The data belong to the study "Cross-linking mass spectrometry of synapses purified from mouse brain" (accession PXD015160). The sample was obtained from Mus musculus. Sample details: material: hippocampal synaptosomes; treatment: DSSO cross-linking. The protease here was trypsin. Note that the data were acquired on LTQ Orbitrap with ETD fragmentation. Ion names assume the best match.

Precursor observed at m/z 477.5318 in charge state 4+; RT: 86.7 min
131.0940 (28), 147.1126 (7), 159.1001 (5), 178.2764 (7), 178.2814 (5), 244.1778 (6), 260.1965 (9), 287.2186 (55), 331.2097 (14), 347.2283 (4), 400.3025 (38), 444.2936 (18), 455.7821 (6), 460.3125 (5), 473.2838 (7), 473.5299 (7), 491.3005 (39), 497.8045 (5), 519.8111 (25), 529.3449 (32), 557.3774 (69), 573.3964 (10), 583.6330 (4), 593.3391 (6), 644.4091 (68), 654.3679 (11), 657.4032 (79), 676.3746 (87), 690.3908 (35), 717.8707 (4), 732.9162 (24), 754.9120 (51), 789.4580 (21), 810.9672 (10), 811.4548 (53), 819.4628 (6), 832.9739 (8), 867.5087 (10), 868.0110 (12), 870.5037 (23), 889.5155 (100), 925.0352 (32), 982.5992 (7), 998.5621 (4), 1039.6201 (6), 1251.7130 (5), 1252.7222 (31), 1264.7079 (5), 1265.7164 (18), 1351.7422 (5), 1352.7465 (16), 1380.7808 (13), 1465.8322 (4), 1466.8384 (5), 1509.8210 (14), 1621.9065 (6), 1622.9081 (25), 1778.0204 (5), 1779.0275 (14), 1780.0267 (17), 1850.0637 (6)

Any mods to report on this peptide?
None.

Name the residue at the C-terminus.
Lysine (K).

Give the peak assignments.
y1 +K (147.1126), y2 +I (260.1965), y3 +S (347.2283), y4 +L (460.3125), y5 +L (573.3964), z1 +K (131.0940), z2 +I (244.1778), z3 +S (331.2097), z4 +L (444.2936), z5 +L (557.3774), z6 +S (644.4091), z8 +EP (870.5037), z10 +AG (998.5621), z12 +RP (1251.7130), z13++ +Q (690.3908), z14++ +E (754.9120), z15 +L (1621.9065), z15++ (811.4548), c2 +LR (287.2186), c3 +L (400.3025), c4 +E (529.3449), c5 +Q (657.4032), c7++ +RP (455.7821), c8++ +A (491.3005), c9++ +G (519.8111), c11 +EP (1264.7079), c12 +S (1351.7422), c12++ (676.3746), c13++ +L (732.9162), c14++ +L (789.4580), c15++ +S (832.9739), c16 +I (1778.0204), c16++ (889.5155), z12+H (1252.7222), z13+H (1380.7808), z14+H (1509.8210), z15+H (1622.9081)

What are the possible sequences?
LRLEQRPAGEPSLLSIK
Assignment confidence: 99%

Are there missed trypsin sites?
The number of missed sites is 1: after R2.

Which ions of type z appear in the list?
z1, z2, z3, z4, z5, z6, z8, z10, z12, z13, z14 and z15.